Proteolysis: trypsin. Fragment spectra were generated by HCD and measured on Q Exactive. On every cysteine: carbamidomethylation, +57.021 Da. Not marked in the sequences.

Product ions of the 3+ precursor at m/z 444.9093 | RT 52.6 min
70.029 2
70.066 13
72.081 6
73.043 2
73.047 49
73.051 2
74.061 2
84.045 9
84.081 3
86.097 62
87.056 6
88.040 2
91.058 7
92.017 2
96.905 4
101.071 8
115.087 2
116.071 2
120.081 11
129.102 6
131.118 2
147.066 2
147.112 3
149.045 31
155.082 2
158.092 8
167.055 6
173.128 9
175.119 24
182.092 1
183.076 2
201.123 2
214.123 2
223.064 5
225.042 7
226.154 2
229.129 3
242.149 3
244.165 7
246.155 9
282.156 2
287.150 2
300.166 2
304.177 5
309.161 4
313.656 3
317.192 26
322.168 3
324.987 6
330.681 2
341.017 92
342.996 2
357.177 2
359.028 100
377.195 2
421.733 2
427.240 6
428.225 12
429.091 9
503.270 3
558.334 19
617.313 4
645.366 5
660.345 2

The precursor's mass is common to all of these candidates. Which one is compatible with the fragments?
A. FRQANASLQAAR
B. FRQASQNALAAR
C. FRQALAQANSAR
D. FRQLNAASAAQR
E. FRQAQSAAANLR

Option: A; peptide: FRQANASLQAAR. b and y ions matched in the spectrum: 9 for A, 5 for B, 4 for C, 2 for D and 3 for E.

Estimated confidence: firm
Explained peaks:
175.119  y1
246.155  y2
317.192  y3
558.334  y5
645.366  y6
304.177  b2
503.270  b4
617.313  b5
309.161  b5 2+
158.092  y1-NH3
229.129  y2-NH3
300.166  y3-NH3
427.240  y4-H2O
428.225  y4-NH3
287.150  b2-NH3
84.045  immonium Q-NH3
86.097  immonium L/I
87.056  immonium N
101.071  immonium Q
120.081  immonium F